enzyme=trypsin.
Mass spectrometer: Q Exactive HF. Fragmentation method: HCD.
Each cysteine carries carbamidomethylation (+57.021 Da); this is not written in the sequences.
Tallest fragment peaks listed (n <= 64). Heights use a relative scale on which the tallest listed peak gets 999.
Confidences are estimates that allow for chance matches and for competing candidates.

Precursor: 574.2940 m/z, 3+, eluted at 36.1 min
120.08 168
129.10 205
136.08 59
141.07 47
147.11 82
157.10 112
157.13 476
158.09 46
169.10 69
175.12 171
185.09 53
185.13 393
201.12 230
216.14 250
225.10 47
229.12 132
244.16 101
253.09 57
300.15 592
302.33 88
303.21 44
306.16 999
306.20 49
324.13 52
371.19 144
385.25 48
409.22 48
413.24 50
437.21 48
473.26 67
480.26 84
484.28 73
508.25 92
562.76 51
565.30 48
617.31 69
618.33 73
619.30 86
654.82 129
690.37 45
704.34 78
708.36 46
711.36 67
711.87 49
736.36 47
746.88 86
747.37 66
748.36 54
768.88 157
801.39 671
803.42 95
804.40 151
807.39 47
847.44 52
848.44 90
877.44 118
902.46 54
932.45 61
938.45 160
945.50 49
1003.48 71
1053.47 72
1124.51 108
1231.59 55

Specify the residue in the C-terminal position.
R, that is, arginine.

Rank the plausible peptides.
IADIALADHPSPVDMR
ID confidence: 99%

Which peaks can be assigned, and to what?
157.10 internal PS-CO | 157.13 a2 | 158.09 y1-NH3 | 175.12 y1 | 185.09 internal PS | 185.13 b2 | 201.12 internal DI-CO | 225.10 internal DH-CO | 229.12 internal DI | 253.09 internal DH | 300.15 b3 | 306.16 y2 | 324.13 internal ADH | 371.19 internal ADIA | 385.25 a4 | 413.24 b4 | 437.21 internal LADH | 484.28 b5 | 562.76 y10^2+ | 617.31 y5 | 619.30 y11^2+ | 654.82 y12^2+ | 704.34 y6 | 708.36 b14^2+ | 711.36 y13^2+ | 768.88 y14^2+ | 801.39 y7 | 804.40 y15^2+ | 902.46 b9-H2O | 938.45 y8 | 1053.47 y9 | 1124.51 y10

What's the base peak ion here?
The peak at m/z 306.16 is the ion y2, which here means the last 2 residues (MR), charge 1+.

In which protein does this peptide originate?
PPi-type phosphoenolpyruvate carboxykinase lobe 2 domain-containing protein (QR46_1207, A0A132NXJ2), residues 124 to 139.

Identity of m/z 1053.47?
Assignment for m/z 1053.47: y9, i.e. the last 9 residues (DHPSPVDMR), charge 1+.

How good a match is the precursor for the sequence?
The theoretical m/z is 574.2944, which gives an error of -0.7 ppm.